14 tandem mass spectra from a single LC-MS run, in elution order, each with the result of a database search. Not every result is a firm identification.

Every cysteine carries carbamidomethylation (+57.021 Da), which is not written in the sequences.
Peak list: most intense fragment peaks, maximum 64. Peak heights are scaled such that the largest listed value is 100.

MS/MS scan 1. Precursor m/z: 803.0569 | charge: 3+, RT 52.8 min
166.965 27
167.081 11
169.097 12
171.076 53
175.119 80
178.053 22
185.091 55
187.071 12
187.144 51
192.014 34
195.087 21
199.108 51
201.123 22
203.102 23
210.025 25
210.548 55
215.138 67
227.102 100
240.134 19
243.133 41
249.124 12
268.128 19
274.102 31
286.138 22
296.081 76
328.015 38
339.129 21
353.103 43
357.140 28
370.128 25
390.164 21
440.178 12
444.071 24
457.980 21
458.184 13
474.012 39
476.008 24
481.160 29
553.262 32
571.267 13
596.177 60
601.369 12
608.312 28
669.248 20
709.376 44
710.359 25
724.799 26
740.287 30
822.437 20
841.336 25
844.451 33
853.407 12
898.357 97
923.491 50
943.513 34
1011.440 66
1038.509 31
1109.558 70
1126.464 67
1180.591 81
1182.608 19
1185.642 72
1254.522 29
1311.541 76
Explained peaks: {"175.119": "y1", "608.312": "y5", "822.437": "y7", "923.491": "y8", "1038.509": "y9", "1109.558": "y10", "1180.591": "y11", "274.102": "b3", "357.140": "b4-H2O", "458.184": "b5-H2O", "571.267": "b6-H2O"}
Proposed sequence: GN[+0.9840]TTTLISENGHAADTLTATNFR with an M+1 precursor - 0.90
Modified residues: deamidation on N2
Backbone bonds with an ion: 8 of 22

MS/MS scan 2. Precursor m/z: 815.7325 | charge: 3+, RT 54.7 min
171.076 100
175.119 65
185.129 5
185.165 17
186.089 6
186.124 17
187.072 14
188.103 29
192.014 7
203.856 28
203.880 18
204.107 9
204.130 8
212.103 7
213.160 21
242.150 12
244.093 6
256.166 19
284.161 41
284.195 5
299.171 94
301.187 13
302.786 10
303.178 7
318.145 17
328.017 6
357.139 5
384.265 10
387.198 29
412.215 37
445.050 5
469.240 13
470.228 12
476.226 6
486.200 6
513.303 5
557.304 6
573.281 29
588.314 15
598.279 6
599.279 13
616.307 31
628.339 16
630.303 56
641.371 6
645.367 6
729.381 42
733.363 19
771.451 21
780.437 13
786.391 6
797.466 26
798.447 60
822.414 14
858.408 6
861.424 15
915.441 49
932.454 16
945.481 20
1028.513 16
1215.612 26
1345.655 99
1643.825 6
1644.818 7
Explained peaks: {"175.119": "y1", "476.226": "y4", "573.281": "y5", "630.303": "y6", "729.381": "y7", "858.408": "y8", "915.441": "y9", "1028.513": "y10", "1345.655": "y13", "1643.825": "y16", "822.414": "y16(2+)", "187.072": "b2", "357.139": "b4", "470.228": "b5", "598.279": "b6", "284.161": "internal P[+15.9949]GL", "299.171": "internal GLQ", "318.145": "internal GFP[+15.9949]", "469.240": "internal P[+15.9949]GLQG", "616.307": "internal P[+15.9949]GLQGF", "1644.818": "y16+i"}
Proposed sequence: GEP[+15.9949]GLQGFP[+15.9949]GKP[+15.9949]GFLGEVGPP[+15.9949]GMR - 0.65 or GEP[+15.9949]GLQGFP[+15.9949]GKP[+15.9949]GFLGEVGPPGM[+15.9949]R - 0.05
These differ only in where the modification sits.

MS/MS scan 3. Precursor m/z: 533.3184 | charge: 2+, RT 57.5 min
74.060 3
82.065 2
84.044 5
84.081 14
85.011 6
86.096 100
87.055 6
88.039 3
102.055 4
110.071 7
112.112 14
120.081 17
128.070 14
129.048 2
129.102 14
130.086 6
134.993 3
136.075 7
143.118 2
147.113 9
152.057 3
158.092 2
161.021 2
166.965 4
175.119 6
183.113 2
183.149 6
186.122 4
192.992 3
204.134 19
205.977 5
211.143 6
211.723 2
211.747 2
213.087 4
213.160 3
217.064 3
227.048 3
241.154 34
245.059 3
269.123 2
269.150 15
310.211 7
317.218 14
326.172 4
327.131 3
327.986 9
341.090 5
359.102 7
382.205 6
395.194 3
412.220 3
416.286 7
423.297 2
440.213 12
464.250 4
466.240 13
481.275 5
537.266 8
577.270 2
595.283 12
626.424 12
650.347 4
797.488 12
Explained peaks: {"147.113": "y1", "204.134": "y2", "317.218": "y3", "416.286": "y4", "626.424": "y6", "797.488": "y8", "269.150": "b2", "326.172": "b3", "440.213": "b4", "537.266": "b5", "650.347": "b6", "129.102": "y1-H2O", "130.086": "y1-NH3", "186.122": "y2-H2O", "112.112": "a1", "241.154": "a2", "412.220": "a4", "183.149": "internal PI-CO", "211.143": "internal PI", "213.160": "internal IV", "269.123": "internal GNP", "310.211": "internal PIV", "382.205": "internal GNPI", "423.297": "internal PIVL", "84.044": "imm(E-H2O)", "84.081": "imm(K-NH3)", "86.096": "imm(L/I)", "87.055": "imm(N)", "102.055": "imm(E)"}
Proposed sequence: [+26.0157]-LEGNPIVLGK - 0.90
Modified residues: an acetaldehyde adduct on the N-terminus
Backbone bonds with an ion: 8 of 9

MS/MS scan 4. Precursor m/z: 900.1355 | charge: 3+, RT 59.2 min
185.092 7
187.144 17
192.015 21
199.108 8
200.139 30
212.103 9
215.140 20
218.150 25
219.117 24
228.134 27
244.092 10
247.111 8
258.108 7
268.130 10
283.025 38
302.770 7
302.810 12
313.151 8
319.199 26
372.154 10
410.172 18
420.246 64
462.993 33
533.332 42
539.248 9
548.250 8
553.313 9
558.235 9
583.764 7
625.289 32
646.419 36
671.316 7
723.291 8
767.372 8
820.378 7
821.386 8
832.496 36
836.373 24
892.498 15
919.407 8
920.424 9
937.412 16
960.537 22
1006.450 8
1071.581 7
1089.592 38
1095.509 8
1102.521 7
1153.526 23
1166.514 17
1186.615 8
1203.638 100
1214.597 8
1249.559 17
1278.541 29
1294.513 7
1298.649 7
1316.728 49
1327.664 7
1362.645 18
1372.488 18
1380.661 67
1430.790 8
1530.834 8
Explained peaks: {"218.150": "y2", "319.199": "y3", "420.246": "y4", "533.332": "y5", "646.419": "y6", "832.496": "y7", "960.537": "y8", "1089.592": "y9", "1203.638": "y10", "1316.728": "y11", "1530.834": "y13", "247.111": "b2", "723.291": "b6", "836.373": "b7", "937.412": "b8", "1095.509": "b10", "548.250": "b10(2+)", "1166.514": "b11", "583.764": "b11(2+)", "1380.661": "b13", "200.139": "y2-H2O", "1071.581": "y9-H2O", "1186.615": "y10-NH3", "410.172": "b7-NH3(2+)", "919.407": "b8-H2O", "539.248": "b10-H2O(2+)", "1249.559": "b12-H2O", "625.289": "b12-H2O(2+)", "1362.645": "b13-H2O", "219.117": "a2", "187.144": "internal LT-CO", "215.140": "internal LT", "228.134": "internal IN", "244.092": "internal NE", "258.108": "internal EQ", "372.154": "internal NEQ", "558.235": "internal NEQW"}
Proposed sequence: M[+15.9949]VSHHN[+0.9840]LTTGATLINEQWLLTTAK with an M+2 precursor - 0.90
Modified residues: oxidation on M1 and deamidation on N6
Backbone bonds with an ion: 16 of 23

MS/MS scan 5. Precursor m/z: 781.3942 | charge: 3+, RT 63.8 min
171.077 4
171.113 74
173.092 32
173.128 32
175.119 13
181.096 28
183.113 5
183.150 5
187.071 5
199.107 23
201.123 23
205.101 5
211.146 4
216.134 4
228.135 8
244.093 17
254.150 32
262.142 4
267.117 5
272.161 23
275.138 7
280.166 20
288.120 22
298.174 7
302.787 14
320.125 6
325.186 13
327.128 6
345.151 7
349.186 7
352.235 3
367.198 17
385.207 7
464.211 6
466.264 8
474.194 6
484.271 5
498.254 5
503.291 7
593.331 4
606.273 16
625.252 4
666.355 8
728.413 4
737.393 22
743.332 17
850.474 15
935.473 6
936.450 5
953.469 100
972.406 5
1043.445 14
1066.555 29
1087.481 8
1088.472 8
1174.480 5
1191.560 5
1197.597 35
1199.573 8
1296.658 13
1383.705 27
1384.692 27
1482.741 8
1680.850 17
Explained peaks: {"262.142": "y2", "606.273": "y5", "743.332": "y6", "953.469": "y8", "1066.555": "y9", "1197.597": "y10", "1296.658": "y11", "1383.705": "y12", "1680.850": "y15", "171.113": "b2", "272.161": "b3", "936.450": "y8-NH3", "254.150": "b3-H2O", "325.186": "b4-H2O", "173.092": "internal TA", "173.128": "internal VT-CO", "181.096": "internal PT-H2O", "183.113": "internal VT-H2O", "183.150": "internal LP-CO", "187.071": "internal AD", "199.107": "internal PT", "201.123": "internal VT", "211.146": "internal LP", "244.093": "internal QN[+0.9840]", "280.166": "internal PTV-H2O", "288.120": "internal TAD", "298.174": "internal PTV", "320.125": "internal DGF", "385.207": "internal PTVS"}
Proposed sequence: AVTADGFPTVSVMLPLHSEQN[+0.9840]K - 0.95
Modified residues: deamidation on N21
Backbone bonds with an ion: 11 of 21

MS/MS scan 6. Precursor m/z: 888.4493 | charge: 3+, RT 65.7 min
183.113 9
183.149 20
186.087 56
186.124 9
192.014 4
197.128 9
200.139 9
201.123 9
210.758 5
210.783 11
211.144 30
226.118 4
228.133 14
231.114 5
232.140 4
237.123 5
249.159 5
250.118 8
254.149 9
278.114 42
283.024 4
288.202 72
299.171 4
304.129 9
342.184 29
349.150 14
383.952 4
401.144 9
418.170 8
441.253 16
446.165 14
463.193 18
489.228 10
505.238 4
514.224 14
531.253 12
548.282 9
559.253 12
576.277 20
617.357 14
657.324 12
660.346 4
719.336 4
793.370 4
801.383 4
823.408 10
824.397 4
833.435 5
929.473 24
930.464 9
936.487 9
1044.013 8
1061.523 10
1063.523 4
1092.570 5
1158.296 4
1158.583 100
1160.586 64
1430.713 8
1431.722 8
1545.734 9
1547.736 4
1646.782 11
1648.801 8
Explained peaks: {"288.202": "y2", "617.357": "y5", "833.435": "y7", "1061.523": "y9", "1158.583": "y10", "1430.713": "y13", "1545.734": "y14", "1646.782": "y15", "1044.013": "y19(2+)", "186.087": "b2", "349.150": "b3", "463.193": "b4", "576.277": "b5", "446.165": "b4-NH3", "559.253": "b5-NH3", "548.282": "a5", "183.113": "internal VT-H2O", "183.149": "internal LP-CO", "186.124": "internal GK", "200.139": "internal NL-CO", "201.123": "internal VT", "211.144": "internal LP", "228.133": "internal NL", "231.114": "internal MV", "250.118": "internal NY-CO", "278.114": "internal NY", "342.184": "internal PIM", "441.253": "internal PIMV", "505.238": "internal NYNL", "657.324": "internal PIMVTD", "1431.722": "y13+i"}
Proposed sequence: ANYNLPIMVTDSGKPPMTN[+0.9840]ITDLR with an M+1 precursor - 0.90
Modified residues: deamidation on N19
Backbone bonds with an ion: 12 of 23

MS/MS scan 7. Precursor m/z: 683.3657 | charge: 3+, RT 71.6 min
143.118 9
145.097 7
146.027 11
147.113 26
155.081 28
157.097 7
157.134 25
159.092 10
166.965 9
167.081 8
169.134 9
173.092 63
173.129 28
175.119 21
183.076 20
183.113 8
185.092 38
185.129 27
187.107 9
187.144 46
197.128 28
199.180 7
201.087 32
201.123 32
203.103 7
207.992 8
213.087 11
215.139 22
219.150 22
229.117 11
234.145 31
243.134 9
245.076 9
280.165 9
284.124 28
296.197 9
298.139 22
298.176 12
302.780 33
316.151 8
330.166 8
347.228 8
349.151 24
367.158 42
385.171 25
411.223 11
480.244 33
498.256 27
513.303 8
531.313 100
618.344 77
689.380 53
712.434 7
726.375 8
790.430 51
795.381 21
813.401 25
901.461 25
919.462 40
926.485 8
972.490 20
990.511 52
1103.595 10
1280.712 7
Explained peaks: {"147.113": "y1", "234.145": "y2", "347.228": "y3", "531.313": "y5", "618.344": "y6", "689.380": "y7", "790.430": "y8", "990.511": "y10", "1103.595": "y11", "201.087": "b2", "513.303": "y5-H2O", "901.461": "y9-H2O", "972.490": "y10-H2O", "183.076": "b2-H2O", "284.124": "b3-H2O", "385.171": "b4-H2O", "498.256": "b5-H2O", "726.375": "b7-H2O", "813.401": "b8-H2O", "926.485": "b9-H2O", "173.092": "a2", "157.097": "internal SP-CO", "157.134": "internal LA-CO", "167.081": "internal SP-H2O", "173.129": "internal LS-CO", "183.113": "internal LS-H2O", "185.092": "internal SP", "185.129": "internal LA", "187.144": "internal TI-CO", "197.128": "internal TI-H2O", "201.123": "internal LS", "203.103": "internal TT", "215.139": "internal TI", "229.117": "internal ID", "280.165": "internal PSL-H2O", "298.139": "internal DLS-H2O", "298.176": "internal PSL", "316.151": "internal DLS", "330.166": "internal TID"}
Proposed sequence: EATTIDLSILAETASPSLSK with an M+1 precursor - 0.99
Modified residues: none
Backbone bonds with an ion: 10 of 19

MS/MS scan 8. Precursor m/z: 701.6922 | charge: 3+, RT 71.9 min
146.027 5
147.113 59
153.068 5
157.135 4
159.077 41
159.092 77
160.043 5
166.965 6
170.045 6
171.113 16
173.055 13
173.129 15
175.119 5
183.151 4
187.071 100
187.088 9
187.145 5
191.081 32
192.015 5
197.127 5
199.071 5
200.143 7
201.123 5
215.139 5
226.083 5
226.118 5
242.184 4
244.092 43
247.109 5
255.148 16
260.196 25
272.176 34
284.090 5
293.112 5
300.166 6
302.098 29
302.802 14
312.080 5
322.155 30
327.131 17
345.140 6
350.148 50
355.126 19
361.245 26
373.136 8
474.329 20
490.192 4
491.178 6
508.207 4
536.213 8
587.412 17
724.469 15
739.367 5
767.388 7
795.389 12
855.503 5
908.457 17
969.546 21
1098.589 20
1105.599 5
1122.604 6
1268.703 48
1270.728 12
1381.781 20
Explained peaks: {"147.113": "y1", "260.196": "y2", "361.245": "y3", "474.329": "y4", "587.412": "y5", "724.469": "y6", "855.503": "y7", "969.546": "y8", "1098.589": "y9", "1268.703": "y11", "1381.781": "y12", "187.071": "b2", "244.092": "b3", "373.136": "b4", "242.184": "y2-H2O", "226.083": "b3-H2O", "355.126": "b4-H2O", "159.077": "a2", "345.140": "a4", "171.113": "internal LG", "173.055": "internal DG", "187.145": "internal LT-CO", "197.127": "internal LT-H2O", "215.139": "internal LT", "284.090": "internal DGE-H2O", "293.112": "internal EY", "302.098": "internal DGE", "322.155": "internal YW-CO", "350.148": "internal YW", "536.213": "internal GEYW", "159.092": "imm(W)"}
Proposed sequence: ADGEYWLGLQ[+0.9840]NMHLLTLK - 0.90 or ADGEYWLGLQN[+0.9840]MHLLTLK - 0.10
These differ only in where the modification sits.
Modified residues: deamidation on Q10
Backbone bonds with an ion: 14 of 17

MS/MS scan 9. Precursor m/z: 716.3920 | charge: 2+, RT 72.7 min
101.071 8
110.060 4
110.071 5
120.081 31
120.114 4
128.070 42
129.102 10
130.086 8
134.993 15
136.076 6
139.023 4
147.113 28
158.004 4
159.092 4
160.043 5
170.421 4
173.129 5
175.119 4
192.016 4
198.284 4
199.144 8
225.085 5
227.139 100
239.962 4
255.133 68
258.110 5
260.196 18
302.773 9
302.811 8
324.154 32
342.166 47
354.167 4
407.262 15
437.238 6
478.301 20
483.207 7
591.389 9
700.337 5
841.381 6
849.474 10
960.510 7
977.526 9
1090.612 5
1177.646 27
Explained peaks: {"147.113": "y1", "260.196": "y2", "407.262": "y3", "478.301": "y4", "591.389": "y5", "849.474": "y7", "977.526": "y8", "1090.612": "y9", "1177.646": "y10", "255.133": "b2", "342.166": "b3", "129.102": "y1-H2O", "130.086": "y1-NH3", "960.510": "y8-NH3", "324.154": "b3-H2O", "437.238": "b4-H2O", "227.139": "a2", "258.110": "internal QE", "101.071": "imm(Q)", "120.081": "imm(F)"}
Proposed sequence: [+26.0157]-VESLQEEIAFLK - 0.85
Modified residues: an acetaldehyde adduct on the N-terminus
Backbone bonds with an ion: 9 of 11

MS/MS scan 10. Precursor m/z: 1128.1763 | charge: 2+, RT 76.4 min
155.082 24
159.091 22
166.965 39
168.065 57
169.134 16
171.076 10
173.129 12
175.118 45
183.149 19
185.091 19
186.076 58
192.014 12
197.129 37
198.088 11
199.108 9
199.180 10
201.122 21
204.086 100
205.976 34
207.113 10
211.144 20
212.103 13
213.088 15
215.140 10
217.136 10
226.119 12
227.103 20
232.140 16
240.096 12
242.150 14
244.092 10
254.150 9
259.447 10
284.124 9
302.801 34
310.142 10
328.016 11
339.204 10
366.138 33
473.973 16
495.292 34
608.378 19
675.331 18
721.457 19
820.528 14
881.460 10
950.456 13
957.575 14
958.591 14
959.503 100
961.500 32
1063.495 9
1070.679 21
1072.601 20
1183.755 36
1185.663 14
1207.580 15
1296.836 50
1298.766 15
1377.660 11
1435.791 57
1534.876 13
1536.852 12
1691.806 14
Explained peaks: {"959.503": "y9", "1072.601": "y10", "1185.663": "y11", "1298.766": "y12", "1435.791": "y13", "1534.876": "y14", "339.204": "b4", "495.292": "b6", "608.378": "b7", "721.457": "b8", "820.528": "b9", "957.575": "b10", "1070.679": "b11", "1183.755": "b12", "1296.836": "b13", "675.331": "y6-NH3"}
Proposed sequence: APLGGVILVHLIIPGLN[+0.9840]ETTVK - 0.45

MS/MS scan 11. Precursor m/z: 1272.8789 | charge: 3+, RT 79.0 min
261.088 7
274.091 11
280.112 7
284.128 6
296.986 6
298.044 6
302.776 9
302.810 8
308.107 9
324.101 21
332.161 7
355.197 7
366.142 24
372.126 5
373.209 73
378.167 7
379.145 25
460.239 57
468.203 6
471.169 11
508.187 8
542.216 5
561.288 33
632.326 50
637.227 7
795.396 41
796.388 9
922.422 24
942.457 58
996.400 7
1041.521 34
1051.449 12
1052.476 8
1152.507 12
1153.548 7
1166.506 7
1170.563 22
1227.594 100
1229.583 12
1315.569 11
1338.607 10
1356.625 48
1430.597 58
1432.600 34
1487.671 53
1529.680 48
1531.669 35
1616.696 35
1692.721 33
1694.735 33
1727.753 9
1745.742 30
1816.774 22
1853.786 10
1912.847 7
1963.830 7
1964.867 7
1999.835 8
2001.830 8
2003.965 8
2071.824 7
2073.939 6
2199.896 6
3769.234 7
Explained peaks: {"373.209": "y3", "460.239": "y4", "561.288": "y5", "632.326": "y6", "795.396": "y7", "942.457": "y8", "1041.521": "y9", "1170.563": "y10", "1227.594": "y11", "1356.625": "y12", "1487.671": "y13", "1616.696": "y14", "1745.742": "y15", "1816.774": "y16", "1963.830": "y17", "922.422": "b8", "1051.449": "b9", "1152.507": "b10", "1315.569": "b11", "1430.597": "b12", "1529.680": "b13", "1692.721": "b14", "1999.835": "b16", "2199.896": "b18", "355.197": "y3-H2O", "1153.548": "y10-NH3", "1338.607": "y12-H2O", "1727.753": "y15-H2O", "261.088": "internal EM", "280.112": "internal CF-CO", "308.107": "internal CF", "324.101": "internal YC", "378.167": "internal YDV", "379.145": "internal CFA", "471.169": "internal YCF", "508.187": "internal CFAE"}
Proposed sequence: TYGIRDTN[+0.9840]ETYDVYCFAEEMEGEVFYATSPEK with an M+1 precursor - 0.90
Modified residues: deamidation on N8
Backbone bonds with an ion: 22 of 31

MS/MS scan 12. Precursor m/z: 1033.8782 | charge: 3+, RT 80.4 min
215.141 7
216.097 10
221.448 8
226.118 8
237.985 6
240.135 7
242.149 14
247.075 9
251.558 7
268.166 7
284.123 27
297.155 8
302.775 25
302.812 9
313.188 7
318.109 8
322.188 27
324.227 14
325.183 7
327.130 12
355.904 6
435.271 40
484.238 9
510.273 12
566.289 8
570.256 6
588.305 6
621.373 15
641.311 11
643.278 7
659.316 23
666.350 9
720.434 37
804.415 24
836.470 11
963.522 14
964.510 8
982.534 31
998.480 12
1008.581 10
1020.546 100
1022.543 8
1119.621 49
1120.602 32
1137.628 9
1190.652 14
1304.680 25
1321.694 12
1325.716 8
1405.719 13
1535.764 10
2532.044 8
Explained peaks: {"322.188": "y2", "435.271": "y3", "621.373": "y5", "720.434": "y6", "963.522": "y8", "1020.546": "y9", "1119.621": "y10", "1190.652": "y11", "1304.680": "y12", "1405.719": "y13", "1321.694": "y25(2+)", "313.188": "b3", "659.316": "b7", "982.534": "b10", "510.273": "b6-H2O", "641.311": "b7-H2O", "964.510": "b10-H2O", "216.097": "internal TN", "284.123": "internal PAN[+0.9840]", "324.227": "internal PIL", "484.238": "internal PAN[+0.9840]LS"}
Proposed sequence: LAQGSAMPILPAN[+0.9840]LSVETNAVGQDVSVLFR with an M+1 precursor - 0.75 or LAQGSAMPILPANLSVETNAVGQDVSVLFR with an M+2 precursor - 0.05 or LAQGSAMPILPANLSVETN[+0.9840]AVGQDVSVLFR with an M+1 precursor - 0.05
Either deamidation, or the instrument picked a heavier isotope.

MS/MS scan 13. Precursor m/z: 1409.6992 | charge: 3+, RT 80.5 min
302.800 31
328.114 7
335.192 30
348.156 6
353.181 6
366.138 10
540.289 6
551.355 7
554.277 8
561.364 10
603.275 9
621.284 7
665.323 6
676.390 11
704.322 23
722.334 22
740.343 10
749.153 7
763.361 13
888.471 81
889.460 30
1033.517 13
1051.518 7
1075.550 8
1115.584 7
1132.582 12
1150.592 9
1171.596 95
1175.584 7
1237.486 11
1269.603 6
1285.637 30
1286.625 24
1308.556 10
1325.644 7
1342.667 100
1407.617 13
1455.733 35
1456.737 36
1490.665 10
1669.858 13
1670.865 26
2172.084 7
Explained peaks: {"335.192": "y3", "561.364": "y5", "676.390": "y6", "888.471": "y8", "1171.596": "y10", "1285.637": "y11", "1342.667": "y12", "1455.733": "y13", "1669.858": "y15", "740.343": "b7", "1051.518": "b10", "1150.592": "b11", "1325.644": "y12-NH3", "621.284": "b6-H2O", "722.334": "b7-H2O", "1033.517": "b10-H2O", "1132.582": "b11-H2O", "328.114": "internal PDD", "554.277": "internal PDDLL", "1456.737": "y13+i", "1670.865": "y15+i"}
Proposed sequence: STSVTYTPTIVPSSASAYVSEEEAVTLIGNPWPDDLLSTK with an M+1 precursor - 0.90
Modified residues: none
Backbone bonds with an ion: 12 of 39

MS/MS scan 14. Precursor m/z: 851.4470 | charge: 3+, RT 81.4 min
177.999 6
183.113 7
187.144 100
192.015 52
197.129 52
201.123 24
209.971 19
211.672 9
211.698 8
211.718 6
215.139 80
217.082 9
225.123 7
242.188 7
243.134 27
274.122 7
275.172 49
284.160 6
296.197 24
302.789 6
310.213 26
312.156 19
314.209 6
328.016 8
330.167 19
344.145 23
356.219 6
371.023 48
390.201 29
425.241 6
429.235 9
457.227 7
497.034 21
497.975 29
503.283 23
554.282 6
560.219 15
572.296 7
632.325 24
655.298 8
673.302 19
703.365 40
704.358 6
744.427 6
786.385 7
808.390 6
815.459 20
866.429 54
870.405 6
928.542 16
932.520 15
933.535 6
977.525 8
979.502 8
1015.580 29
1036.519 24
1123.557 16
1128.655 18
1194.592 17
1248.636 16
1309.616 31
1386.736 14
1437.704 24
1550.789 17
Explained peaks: {"275.172": "y3", "390.201": "y4", "503.283": "y5", "632.325": "y6", "703.365": "y7", "866.429": "y8", "979.502": "y9", "1036.519": "y10", "1123.557": "y11", "1194.592": "y12", "1309.616": "y13", "1437.704": "y14", "1550.789": "y15", "215.139": "b2", "201.123": "y2-NH3", "197.129": "b2-H2O", "310.213": "b3-H2O", "187.144": "a2", "217.082": "internal SE", "225.123": "internal EL-H2O", "242.188": "internal IK", "243.134": "internal EL", "312.156": "internal LSE-H2O", "330.167": "internal LSE", "344.145": "internal LDD", "457.227": "internal LDDI"}
Proposed sequence: LTLSELDDIIKN[+0.9840]ASGIYAEIDGAK with an M+2 precursor - 0.90
Modified residues: deamidation on N12
Backbone bonds with an ion: 14 of 23

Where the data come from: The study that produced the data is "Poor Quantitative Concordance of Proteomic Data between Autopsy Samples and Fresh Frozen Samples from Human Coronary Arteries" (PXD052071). This sample is of Homo sapiens origin. Sample details: material: left anterior descending coronary artery, proximal segment. Protease for the digest: trypsin. Fragmentation was carried out by HCD, with Q Exactive HF as the instrument.